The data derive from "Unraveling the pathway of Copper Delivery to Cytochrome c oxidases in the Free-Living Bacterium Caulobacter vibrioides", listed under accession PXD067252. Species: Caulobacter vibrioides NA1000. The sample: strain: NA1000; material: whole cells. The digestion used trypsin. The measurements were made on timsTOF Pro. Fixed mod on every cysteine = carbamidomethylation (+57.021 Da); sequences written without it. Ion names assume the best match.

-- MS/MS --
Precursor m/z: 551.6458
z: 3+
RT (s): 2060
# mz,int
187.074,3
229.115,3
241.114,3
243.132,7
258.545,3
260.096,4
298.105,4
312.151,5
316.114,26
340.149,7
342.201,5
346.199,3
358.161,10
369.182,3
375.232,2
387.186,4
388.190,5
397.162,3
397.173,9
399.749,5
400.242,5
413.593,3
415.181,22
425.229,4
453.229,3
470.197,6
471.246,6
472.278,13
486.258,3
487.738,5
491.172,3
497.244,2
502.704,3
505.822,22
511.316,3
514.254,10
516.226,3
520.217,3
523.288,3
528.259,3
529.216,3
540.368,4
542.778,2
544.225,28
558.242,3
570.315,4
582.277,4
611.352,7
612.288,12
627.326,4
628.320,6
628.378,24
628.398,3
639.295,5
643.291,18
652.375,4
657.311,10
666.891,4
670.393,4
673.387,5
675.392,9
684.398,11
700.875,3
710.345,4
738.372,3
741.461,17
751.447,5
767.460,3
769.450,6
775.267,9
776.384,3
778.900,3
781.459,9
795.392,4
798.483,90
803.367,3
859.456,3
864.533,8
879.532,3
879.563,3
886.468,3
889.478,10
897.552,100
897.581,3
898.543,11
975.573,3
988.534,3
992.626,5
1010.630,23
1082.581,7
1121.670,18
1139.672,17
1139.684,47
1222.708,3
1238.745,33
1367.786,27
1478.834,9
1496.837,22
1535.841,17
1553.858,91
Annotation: y4 472.278 | y5 628.378 | y6 741.461 | y7 798.483 | y7^2 399.749 | y8 897.552 | y9 1010.630 | y9^2 505.822 | y10 1139.684 | y11 1238.745 | y12 1367.786 | y12^2 684.398 | y13 1496.837 | y14 1553.858 | b4 415.181 | b5 514.254 | b6 643.291 | y5-NH3 611.352 | y7-NH3 781.459 | y10-H2O 1121.670 | y12-H2O^2 675.392 | y13-H2O 1478.834 | y14-H2O 1535.841 | b4-H2O 397.173 | b7-H2O 738.372 | a4 387.186 | a5 486.258 | int(EI) 243.132 | int(GEE-H2O) 298.105 | int(GEE) 316.114 | int(EEV-H2O) 340.149 | int(VEI) 342.201 | int(EEV) 358.161 | int(EVEI) 471.246
Matches:
* VGEEVEIVGIRPVQ(deam)K [95%]
Modifications: deamidation on Q14; Chemical formula: C73H125N19O24; Mass error: +0.7 ppm; Matched intensity: 70%; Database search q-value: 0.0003; Protein match: Elongation factor Tu (tufA, Q99QM0); Observed mass: 1651.916 Da